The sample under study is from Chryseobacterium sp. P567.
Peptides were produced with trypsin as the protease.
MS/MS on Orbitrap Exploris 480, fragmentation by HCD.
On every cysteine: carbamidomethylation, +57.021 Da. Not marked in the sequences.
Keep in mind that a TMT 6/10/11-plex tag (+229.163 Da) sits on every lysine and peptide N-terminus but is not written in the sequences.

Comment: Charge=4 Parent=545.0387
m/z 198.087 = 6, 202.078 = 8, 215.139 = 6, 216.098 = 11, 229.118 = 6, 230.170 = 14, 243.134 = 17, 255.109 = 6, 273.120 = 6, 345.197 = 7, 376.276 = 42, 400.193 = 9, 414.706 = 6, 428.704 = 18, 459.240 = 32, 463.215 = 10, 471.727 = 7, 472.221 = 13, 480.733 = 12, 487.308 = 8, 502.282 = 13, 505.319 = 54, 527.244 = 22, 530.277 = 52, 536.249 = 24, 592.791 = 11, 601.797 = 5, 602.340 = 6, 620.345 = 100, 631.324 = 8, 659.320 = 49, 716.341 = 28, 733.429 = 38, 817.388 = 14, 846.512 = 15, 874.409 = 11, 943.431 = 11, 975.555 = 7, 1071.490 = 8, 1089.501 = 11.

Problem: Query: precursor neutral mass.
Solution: Take the m/z, subtract 1.00728, multiply what remains by 4, and you get 2176.126 Da.

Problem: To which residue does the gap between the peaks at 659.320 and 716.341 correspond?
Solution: A residue mass of 57.021, that of glycine (G), matches the observed gap of 57.021.

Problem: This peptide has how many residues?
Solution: The peptide is 16 residues long.

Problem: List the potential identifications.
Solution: DNAEGTGSQLEILDEK
P(correct): 0.99

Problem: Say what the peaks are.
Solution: y1 at 376.276; y2 at 505.319; y3 at 620.345; y4 at 733.429; y5 at 846.512; y6 at 975.555; b1 at 345.197; b2 at 459.240; b3 at 530.277; b4 at 659.320; b5 at 716.341; b6 at 817.388; b7 at 874.409; b9 at 1089.501; y2-H2O at 487.308; y3-H2O at 602.340; b8-H2O at 943.431; b9-H2O at 1071.490; a3 at 502.282; a4 at 631.324; internal SQ-H2O at 198.087; internal LE-CO at 215.139; internal SQ at 216.098; internal LD at 229.118; internal LE at 243.134; internal GSQ-H2O at 255.109; internal GSQ at 273.120; whole tag at 230.170

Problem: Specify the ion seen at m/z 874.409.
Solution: The signal at m/z 874.409 corresponds to b7, namely the first 7 residues (DNAEGTG), charge 1+.

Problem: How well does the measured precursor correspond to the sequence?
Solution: The mass error is -0.4 ppm, as the calculated m/z is 545.0389.

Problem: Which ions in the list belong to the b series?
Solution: b1, b2, b3, b4, b5, b6, b7 and b9.